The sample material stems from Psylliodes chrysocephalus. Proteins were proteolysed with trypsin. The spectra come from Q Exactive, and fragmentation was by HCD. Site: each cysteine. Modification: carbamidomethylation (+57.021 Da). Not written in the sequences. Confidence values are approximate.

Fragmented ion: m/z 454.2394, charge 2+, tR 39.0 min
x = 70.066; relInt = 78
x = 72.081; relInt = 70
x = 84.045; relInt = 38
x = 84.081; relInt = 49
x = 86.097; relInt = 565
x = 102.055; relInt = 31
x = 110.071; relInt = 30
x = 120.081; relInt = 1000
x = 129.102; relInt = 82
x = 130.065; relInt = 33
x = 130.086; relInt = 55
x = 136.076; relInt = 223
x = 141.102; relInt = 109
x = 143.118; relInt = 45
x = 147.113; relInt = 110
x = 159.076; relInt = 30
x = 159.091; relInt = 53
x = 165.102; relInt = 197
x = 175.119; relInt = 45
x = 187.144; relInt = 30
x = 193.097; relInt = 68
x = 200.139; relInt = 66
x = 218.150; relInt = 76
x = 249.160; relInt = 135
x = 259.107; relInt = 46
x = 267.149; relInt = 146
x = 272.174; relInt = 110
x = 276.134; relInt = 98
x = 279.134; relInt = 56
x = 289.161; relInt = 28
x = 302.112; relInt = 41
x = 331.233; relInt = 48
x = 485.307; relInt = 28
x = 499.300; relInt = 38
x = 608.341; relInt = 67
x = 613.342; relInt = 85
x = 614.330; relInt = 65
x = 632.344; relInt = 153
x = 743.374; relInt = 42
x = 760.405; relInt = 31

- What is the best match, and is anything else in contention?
  FQWDIAK
Posterior probability: 99%

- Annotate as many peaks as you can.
  imm. F 120.081
imm. L/I 86.097
y5 632.344
y1 147.113
b2 276.134
y1-H2O 129.102
y2 218.150
y2-H2O 200.139
y5-H2O 614.330
y1-NH3 130.086
imm. W 159.091
imm. K-NH3 84.081
y3 331.233
b2-NH3 259.107
y6-NH3 743.374
internal WD 302.112
imm. Q-NH3 84.045
y6 760.405

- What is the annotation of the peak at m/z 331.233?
  The signal at m/z 331.233 corresponds to y3, namely the last 3 residues (IAK), charge 1+.

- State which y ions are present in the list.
  y1, y2, y3, y5 and y6.

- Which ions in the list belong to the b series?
  b2.